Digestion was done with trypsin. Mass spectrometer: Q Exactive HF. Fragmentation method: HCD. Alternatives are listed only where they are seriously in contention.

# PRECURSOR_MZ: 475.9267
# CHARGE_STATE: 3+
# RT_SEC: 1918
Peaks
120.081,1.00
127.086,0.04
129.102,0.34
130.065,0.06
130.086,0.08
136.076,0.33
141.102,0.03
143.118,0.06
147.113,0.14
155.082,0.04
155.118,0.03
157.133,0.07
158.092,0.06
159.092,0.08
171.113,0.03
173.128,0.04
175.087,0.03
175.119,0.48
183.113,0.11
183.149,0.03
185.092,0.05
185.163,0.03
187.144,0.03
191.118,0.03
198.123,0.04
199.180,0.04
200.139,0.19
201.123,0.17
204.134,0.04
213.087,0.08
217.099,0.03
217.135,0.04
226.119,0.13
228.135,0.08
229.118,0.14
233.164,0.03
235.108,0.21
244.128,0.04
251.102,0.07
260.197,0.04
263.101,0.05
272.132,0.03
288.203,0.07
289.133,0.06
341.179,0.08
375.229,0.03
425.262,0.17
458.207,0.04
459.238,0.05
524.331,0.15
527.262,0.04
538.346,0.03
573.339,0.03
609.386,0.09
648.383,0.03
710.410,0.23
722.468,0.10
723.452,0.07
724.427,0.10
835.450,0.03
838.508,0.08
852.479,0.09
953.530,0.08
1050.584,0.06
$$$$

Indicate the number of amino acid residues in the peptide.
Peptide length = 11 residues.

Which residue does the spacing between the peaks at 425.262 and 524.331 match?
A difference of 99.069 is observed; it matches valine (V), residue mass 99.068.

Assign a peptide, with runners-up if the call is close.
IDFPDKWVHLR
Probability: 99%

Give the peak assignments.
{"120.08": "imm(F)", "175.12": "y1", "710.41": "y5", "235.11": "DF-28 internal", "425.26": "y3", "201.12": "a2", "524.33": "y4", "229.12": "b2", "213.09": "PD internal", "159.09": "imm(W)", "838.51": "y6", "953.53": "y7", "288.20": "y2", "1050.58": "y8", "158.09": "y1-17", "263.10": "DF internal", "185.09": "PD-28 internal", "244.13": "DK internal", "527.26": "PDKW internal"}

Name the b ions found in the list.
b2.

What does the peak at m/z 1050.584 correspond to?
m/z 1050.584 corresponds to y8, i.e. the last 8 residues (PDKWVHLR), charge 1+.

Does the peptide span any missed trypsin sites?
No cut occurred after K6, so the count is 1.